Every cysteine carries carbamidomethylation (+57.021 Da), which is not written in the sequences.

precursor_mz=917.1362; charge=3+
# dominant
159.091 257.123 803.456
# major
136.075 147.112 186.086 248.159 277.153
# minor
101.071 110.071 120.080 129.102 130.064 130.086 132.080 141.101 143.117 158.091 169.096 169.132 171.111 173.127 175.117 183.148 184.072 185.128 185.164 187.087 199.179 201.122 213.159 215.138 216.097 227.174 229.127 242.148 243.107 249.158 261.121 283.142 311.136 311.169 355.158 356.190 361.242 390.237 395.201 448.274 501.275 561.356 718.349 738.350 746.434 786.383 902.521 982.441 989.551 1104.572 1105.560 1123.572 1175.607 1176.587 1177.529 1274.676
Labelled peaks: {"y1": 147.112, "y2": 248.159, "y3": 361.242, "y4": 448.274, "y5": 561.356, "y7": 746.434, "y8": 803.456, "y9": 902.521, "y10": 989.551, "y11": 1104.572, "y13": 1274.676, "b2": 186.086, "b3": 257.123, "b4": 356.190, "b7": 718.349, "y1-H2O": 129.102, "y1-NH3": 130.086, "a2": 158.091, "a3": 229.127, "internal AV-CO": 143.117, "internal AV": 171.111, "internal LS-CO": 173.127, "internal LV-CO": 185.164, "internal LS": 201.122, "internal LV": 213.159, "internal IT": 215.138, "internal SQ": 216.097, "internal QL": 242.148, "internal GGQ": 243.107, "immonium Q": 101.071, "immonium F": 120.080, "immonium W": 159.091}
Peptide: NAAVSQFGSGWAWLVADSVGGQLSITK
Confidence in the match: 99%
Other candidates: none in contention
Mods: none; Formula: C124H189N33O38; Theoretical neutral mass: 2748.3871 Da; Precursor error: -0.1 ppm; Bonds covered: 15 of 26; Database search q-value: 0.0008; Observed mass: 2748.387 Da; Stretches of unproven order: N1-A2, S5-F7, G8-L14, V15-A16, G21-Q22

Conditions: The proteins underwent trypsin digestion. Instrument used: Q Exactive. The peak lists were processed by MaxQuant, which moves fragments of known charge to their 1+ m/z.